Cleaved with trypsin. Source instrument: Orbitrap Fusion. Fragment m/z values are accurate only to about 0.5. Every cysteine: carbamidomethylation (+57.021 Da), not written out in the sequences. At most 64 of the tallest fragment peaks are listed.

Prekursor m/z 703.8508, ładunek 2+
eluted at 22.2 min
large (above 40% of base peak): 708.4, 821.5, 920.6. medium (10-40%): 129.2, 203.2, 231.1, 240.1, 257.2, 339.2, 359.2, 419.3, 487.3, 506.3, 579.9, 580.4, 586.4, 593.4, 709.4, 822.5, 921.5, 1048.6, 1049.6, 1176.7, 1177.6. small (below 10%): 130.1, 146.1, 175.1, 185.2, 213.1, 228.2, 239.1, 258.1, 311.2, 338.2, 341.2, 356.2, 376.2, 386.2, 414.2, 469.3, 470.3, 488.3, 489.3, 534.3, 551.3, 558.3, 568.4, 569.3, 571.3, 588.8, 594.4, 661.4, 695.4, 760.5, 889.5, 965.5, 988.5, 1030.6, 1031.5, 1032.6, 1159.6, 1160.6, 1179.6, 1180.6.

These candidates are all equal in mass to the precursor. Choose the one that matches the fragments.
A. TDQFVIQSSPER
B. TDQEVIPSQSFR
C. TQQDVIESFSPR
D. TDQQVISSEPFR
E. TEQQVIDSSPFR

Answer: E, TEQQVIDSSPFR.

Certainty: 0.99
Fragment ions: 175.1 -> y1, 419.3 -> y3, 506.3 -> y4, 593.4 -> y5, 708.4 -> y6, 821.5 -> y7, 920.6 -> y8, 1048.6 -> y9, 1176.7 -> y10, 231.1 -> b2, 359.2 -> b3, 487.3 -> b4, 586.4 -> b5, 988.5 -> b9, 1030.6 -> y9-H2O, 1031.5 -> y9-NH3, 1159.6 -> y10-NH3, 579.9 -> y10-H2O^2, 213.1 -> b2-H2O, 341.2 -> b3-H2O, 469.3 -> b4-H2O, 568.4 -> b5-H2O, 203.2 -> a2, 558.3 -> a5, 594.4 -> y5 M+1, 709.4 -> y6 M+1, 822.5 -> y7 M+1, 921.5 -> y8 M+1, 1032.6 -> y9-NH3 M+1, 1049.6 -> y9 M+1, 1160.6 -> y10-NH3 M+1, 1177.6 -> y10 M+1